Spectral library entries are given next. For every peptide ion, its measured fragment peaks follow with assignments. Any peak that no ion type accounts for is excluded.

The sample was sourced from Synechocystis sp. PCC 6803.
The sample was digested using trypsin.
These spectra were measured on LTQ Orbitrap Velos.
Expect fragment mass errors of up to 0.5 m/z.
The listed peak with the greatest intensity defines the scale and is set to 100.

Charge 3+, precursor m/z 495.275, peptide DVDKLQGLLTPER
175.13|2% (y1), 187.09|17% (a2)
201.26|3% (y3 2+), 215.16|16% (b2)
401.46|32% (y3), 435.45|45% (b8 2+)
458.33|8% (b4), 502.29|41% (y4)
533.48|9% (b10-H2O 2+), 542.40|29% (b10 2+)
597.44|24% (y5-H2O), 598.45|10% (y5-H2O isotope)
615.37|32% (y5), 616.34|7% (y5 isotope)
626.56|88% (y11-H2O 2+), 635.55|100% (y11 2+)
699.34|6% (b6), 756.45|14% (b7)
757.47|3% (b7 isotope), 767.53|4% (y7-H2O)
768.46|4% (y7-NH3), 785.54|4% (y7)
869.50|21% (b8), 870.52|7% (b8 isotope)
982.55|3% (b9)
Certainty: 0.99

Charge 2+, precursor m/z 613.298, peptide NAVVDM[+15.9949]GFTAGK
204.12|3% (y2), 267.20|3% (b3-H2O)
268.26|4% (b3-NH3), 285.31|37% (b3)
358.36|7% (y4-H2O), 499.33|2% (b5)
520.91|27% (y10 2+), 523.28|2% (y5)
556.28|4% (y11 2+), 580.32|6% (y6)
604.17|10% (precursor-H2O 2+), 646.38|2% (b6)
727.40|6% (y7), 728.37|2% (y7 isotope)
833.36|3% (b8-NH3), 834.41|1% (b8-NH3 isotope)
842.39|45% (y8), 843.40|17% (y8 isotope)
850.40|5% (b8), 851.42|3% (b8 isotope)
941.45|100% (y9), 942.46|41% (y9 isotope)
951.42|4% (b9), 952.48|1% (b9 isotope)
1005.47|2% (b10-NH3), 1006.51|1% (b10-NH3 isotope)
1022.45|5% (b10), 1040.47|21% (y10)
1041.45|11% (y10 isotope), 1079.49|1% (b11)
Certainty: 0.99

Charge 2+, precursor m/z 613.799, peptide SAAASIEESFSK
230.23|19% (b3), 234.15|5% (y2)
273.32|5% (a4), 381.50|23% (y3)
388.46|13% (b5), 468.36|22% (y4)
483.32|30% (b6-H2O), 484.27|6% (b6-H2O isotope)
501.30|15% (b6), 525.87|30% (y10-H2O 2+)
534.89|50% (y10 2+), 597.29|30% (y5)
598.28|7% (y5 isotope), 604.90|96% (precursor-H2O 2+)
630.42|3% (b7), 708.40|5% (y6-H2O)
726.35|100% (y6), 727.29|28% (y6 isotope)
741.37|9% (b8-H2O), 759.42|10% (b8)
828.40|7% (b9-H2O), 829.47|3% (b9-H2O isotope)
839.44|44% (y7), 840.43|20% (y7 isotope)
846.44|10% (b9), 847.52|4% (b9 isotope)
908.40|4% (y8-H2O), 926.44|94% (y8)
927.46|40% (y8 isotope), 975.43|7% (b10-H2O)
976.45|3% (b10-H2O isotope), 979.48|3% (y9-H2O)
993.54|3% (b10), 997.43|37% (y9)
998.41|15% (y9 isotope), 1062.46|4% (b11-H2O)
1068.47|32% (y10), 1069.55|16% (y10 isotope)
1080.37|5% (b11)
Certainty: 0.99

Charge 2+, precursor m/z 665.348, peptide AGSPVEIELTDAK
218.20|2% (y2), 412.40|4% (b5)
434.34|6% (y4), 435.40|1% (y4 isotope)
523.20|3% (b6-H2O), 541.21|5% (b6)
547.30|6% (y5), 557.92|98% (y10 2+)
592.45|100% (y11-H2O 2+), 601.43|33% (y11 2+)
654.37|8% (b7), 656.20|52% (precursor-H2O 2+)
676.34|14% (y6), 765.39|1% (b8-H2O)
783.40|4% (b8), 789.45|12% (y7)
790.52|5% (y7 isotope), 896.44|3% (b9)
918.49|17% (y8), 919.46|6% (y8 isotope)
979.47|4% (b10-H2O), 1017.52|6% (y9)
1018.55|1% (y9 isotope), 1112.55|2% (b11)
1113.43|2% (b11 isotope), 1114.53|9% (y10)
1115.54|4% (y10 isotope)
Certainty: 0.99

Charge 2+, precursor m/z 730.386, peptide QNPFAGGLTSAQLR
226.10|2% (b2-NH3), 243.13|2% (b2)
288.17|2% (y2), 416.47|4% (y3)
470.28|8% (b4-NH3 or y4-NH3), 540.38|3% (b5-H2O)
541.26|10% (b5-NH3), 542.29|4% (b5-NH3 isotope)
558.30|4% (b5), 574.42|10% (y5)
609.59|27% (y12 2+), 655.38|6% (b7-NH3)
675.35|12% (y6), 721.67|100% (precursor-H2O 2+)
768.47|5% (b8-NH3), 769.42|1% (b8-NH3 isotope)
785.54|5% (b8), 786.49|1% (b8 isotope)
788.39|6% (y7), 789.50|2% (y7 isotope)
845.50|4% (y8), 869.49|3% (b9-NH3)
902.56|25% (y9), 903.52|13% (y9 isotope)
1217.69|12% (y12), 1218.71|11% (y12 isotope)
Certainty: 0.99